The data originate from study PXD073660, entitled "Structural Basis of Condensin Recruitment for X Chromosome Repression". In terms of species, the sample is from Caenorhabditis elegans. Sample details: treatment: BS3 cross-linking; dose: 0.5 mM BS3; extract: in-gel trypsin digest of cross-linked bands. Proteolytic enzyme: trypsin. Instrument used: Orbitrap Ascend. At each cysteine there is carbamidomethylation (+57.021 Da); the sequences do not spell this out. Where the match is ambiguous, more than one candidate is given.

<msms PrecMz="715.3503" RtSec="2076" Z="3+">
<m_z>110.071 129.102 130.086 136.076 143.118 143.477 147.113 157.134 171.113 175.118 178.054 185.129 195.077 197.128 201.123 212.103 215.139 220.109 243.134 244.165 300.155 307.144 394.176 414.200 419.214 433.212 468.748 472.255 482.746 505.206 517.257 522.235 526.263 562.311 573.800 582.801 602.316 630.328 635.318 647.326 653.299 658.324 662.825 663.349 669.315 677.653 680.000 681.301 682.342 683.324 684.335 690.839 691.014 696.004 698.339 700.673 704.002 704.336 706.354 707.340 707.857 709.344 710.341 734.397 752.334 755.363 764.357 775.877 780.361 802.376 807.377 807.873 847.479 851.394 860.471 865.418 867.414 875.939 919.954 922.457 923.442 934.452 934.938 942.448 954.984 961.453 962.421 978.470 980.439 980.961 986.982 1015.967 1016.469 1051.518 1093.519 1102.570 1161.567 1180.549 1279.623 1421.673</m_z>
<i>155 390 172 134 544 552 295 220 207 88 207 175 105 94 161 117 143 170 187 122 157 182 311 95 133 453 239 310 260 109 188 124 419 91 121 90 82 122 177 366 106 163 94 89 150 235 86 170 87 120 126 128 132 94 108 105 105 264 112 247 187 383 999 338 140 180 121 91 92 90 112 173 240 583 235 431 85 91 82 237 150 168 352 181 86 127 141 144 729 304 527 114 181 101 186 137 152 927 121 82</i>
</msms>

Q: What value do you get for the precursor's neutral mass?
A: Evaluating 3 × (m/z − 1.00728) gives 2143.029 Da.

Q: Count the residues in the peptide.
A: It has 19 residues.

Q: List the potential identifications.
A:
  IANDKGEHVSIESEIQSCK (0.99)

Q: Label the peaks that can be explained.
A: 147.113 is y1+ +K, 307.144 is y2+ +C, 394.176 is y3+ +S, 522.235 is y4+ +Q, 635.318 is y5+ +I, 764.357 is y6+ +E, 851.394 is y7+ +S, 980.439 is y8+ +E, 1093.519 is y9+ +I, 1180.549 is y10+ +S, 1279.623 is y11+ +V, 923.442 is y16++, 1015.967 is y18++ +AN, 677.653 is y18+++, 185.129 is b2+ +IA, 414.200 is b4+ +ND, 865.418 is b8+, 433.212 is b8++, 482.746 is b9++ +V, 1051.518 is b10+ +S, 526.263 is b10++, 582.801 is b11++ +I, 647.326 is b12++ +E, 690.839 is b13++ +S, 755.363 is b14++ +E, 875.939 is b16++ +IQ, 129.102 is y1-H2O+, 130.086 is y1-NH3+, 505.206 is y4-NH3+, 962.421 is y8-H2O+, 710.341 is b7-H2O+, 517.257 is b10-H2O++, 573.800 is b11-H2O++, 867.414 is b16-NH3++, 157.134 is a2+, 709.344 is parent-H2O+++, 201.123 is internal SI, 215.139 is internal IE-CO, 243.134 is internal IE, 110.071 is immonium H, 1016.469 is y18++ isotope